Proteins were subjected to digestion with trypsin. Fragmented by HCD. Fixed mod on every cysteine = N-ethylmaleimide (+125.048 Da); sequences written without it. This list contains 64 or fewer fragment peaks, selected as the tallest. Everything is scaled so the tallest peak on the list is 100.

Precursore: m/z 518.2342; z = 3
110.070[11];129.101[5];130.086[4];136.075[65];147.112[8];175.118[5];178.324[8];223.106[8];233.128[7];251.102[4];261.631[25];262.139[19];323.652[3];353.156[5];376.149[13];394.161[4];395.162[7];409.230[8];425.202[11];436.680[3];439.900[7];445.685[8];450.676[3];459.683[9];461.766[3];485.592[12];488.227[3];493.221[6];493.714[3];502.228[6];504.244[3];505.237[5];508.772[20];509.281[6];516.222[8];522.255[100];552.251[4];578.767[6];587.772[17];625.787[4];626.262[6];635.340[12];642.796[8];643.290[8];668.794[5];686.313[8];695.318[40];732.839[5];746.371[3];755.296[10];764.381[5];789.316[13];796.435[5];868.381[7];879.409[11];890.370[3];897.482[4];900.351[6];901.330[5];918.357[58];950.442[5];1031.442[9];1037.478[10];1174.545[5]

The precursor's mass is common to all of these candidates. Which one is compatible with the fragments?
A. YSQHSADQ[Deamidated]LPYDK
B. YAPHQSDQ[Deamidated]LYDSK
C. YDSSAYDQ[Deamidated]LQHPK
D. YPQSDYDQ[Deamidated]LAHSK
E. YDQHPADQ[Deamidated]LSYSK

Answer: A (YSQHSADQ[Deamidated]LPYDK). b and y ions that find a matching peak: 20 for A, 2 for B, 3 for C, 2 for D and 3 for E.

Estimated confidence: 99%
Fragment annotation: {"147.11": "y1", "262.14": "y2", "425.20": "y3", "522.26": "y4", "261.63": "y4^2", "635.34": "y5", "764.38": "y6", "879.41": "y7", "950.44": "y8", "1037.48": "y9", "1174.55": "y10", "587.77": "y10^2", "695.32": "y12^2", "251.10": "b2", "516.22": "b4", "789.32": "b7", "395.16": "b7^2", "918.36": "b8", "459.68": "b8^2", "1031.44": "b9", "129.10": "y1-18", "130.09": "y1-17", "504.24": "y4-18", "746.37": "y6-18", "578.77": "y10-18^2", "642.80": "y11-18^2", "643.29": "y11-17^2", "686.31": "y12-18^2", "900.35": "b8-18", "901.33": "b8-17", "450.68": "b8-18^2", "223.11": "a2", "488.23": "a4", "353.16": "int. SQH", "376.15": "int. PYD", "110.07": "imm. H", "136.08": "imm. Y"}